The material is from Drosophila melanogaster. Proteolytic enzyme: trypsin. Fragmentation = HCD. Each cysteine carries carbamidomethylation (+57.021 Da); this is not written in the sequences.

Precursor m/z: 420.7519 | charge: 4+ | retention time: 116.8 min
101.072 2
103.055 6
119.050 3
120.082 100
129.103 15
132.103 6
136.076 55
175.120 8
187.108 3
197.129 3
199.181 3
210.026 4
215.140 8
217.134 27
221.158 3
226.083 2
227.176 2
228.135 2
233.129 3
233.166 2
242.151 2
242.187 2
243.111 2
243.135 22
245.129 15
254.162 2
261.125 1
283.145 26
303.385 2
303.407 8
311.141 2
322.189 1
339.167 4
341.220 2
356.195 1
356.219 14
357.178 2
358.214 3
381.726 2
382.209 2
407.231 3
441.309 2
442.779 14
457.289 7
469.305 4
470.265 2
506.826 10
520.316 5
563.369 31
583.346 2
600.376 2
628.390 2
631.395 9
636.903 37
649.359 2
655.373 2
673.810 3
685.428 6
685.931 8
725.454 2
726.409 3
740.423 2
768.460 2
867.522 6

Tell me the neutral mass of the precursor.
Subtract 1.00728 from the m/z and multiply the result by 4: 1678.978 Da.

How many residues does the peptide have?
13 residues long.

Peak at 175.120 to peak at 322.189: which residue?
The difference is 147.069, which corresponds to phenylalanine (F), residue mass 147.068.

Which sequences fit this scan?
{"FYPFLKPRPLVFR": "secure"}

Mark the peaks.
175.12 → y1
322.19 → y2
631.40 → y5
442.78 → y7++
506.83 → y8++
563.37 → y9++
636.90 → y10++
685.43 → y11++
457.29 → y11+++
311.14 → b2
867.52 → y7-NH3
628.39 → y10-NH3++
283.15 → a2
217.13 → internal-PF-CO
233.13 → internal-YP-CO
242.19 → internal-LK
245.13 → internal-PF
254.16 → internal-PR
261.13 → internal-YP
358.21 → internal-PFL
120.08 → immonium F
136.08 → immonium Y
685.93 → y11++ M+1

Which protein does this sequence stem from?
AT14148p (Sccpdh1, Q9VN86), residues 220 to 232.

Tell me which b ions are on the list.
b2.

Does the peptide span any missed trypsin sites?
No missed cleavages.